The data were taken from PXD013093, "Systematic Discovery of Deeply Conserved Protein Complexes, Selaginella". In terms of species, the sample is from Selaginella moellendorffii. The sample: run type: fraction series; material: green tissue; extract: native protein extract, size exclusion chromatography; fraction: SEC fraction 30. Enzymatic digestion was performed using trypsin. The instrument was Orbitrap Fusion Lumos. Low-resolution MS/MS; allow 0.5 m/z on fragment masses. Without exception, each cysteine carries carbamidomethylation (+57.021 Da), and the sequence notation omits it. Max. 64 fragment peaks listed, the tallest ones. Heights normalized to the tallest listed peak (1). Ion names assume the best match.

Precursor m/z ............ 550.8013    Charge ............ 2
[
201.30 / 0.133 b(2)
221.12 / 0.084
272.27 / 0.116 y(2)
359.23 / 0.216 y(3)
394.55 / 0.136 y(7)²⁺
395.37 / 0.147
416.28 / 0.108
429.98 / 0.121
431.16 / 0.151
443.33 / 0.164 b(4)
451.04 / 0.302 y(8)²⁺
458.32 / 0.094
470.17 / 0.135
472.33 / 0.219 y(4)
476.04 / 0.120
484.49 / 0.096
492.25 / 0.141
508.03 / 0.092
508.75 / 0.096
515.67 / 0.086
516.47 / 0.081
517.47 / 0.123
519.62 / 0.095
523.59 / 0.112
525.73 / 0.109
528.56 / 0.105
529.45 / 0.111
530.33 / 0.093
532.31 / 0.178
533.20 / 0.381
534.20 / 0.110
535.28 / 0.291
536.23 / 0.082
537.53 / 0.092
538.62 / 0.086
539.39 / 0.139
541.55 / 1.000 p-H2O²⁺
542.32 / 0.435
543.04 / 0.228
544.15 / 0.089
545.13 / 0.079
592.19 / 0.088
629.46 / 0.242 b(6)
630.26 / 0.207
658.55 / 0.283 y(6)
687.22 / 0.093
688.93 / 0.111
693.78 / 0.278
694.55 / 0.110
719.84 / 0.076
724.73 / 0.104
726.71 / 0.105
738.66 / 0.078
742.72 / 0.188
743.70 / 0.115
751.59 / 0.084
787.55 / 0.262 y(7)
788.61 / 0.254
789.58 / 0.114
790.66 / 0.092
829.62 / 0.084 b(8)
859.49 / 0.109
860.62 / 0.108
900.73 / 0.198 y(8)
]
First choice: SLLEGELSPR 99%
PTMs: none
Formula: C47H81N13O17
Monoisotopic mass: 1099.5873 Da
Cleavages seen: 6 of 9
Precursor neutral mass: 1099.588 Da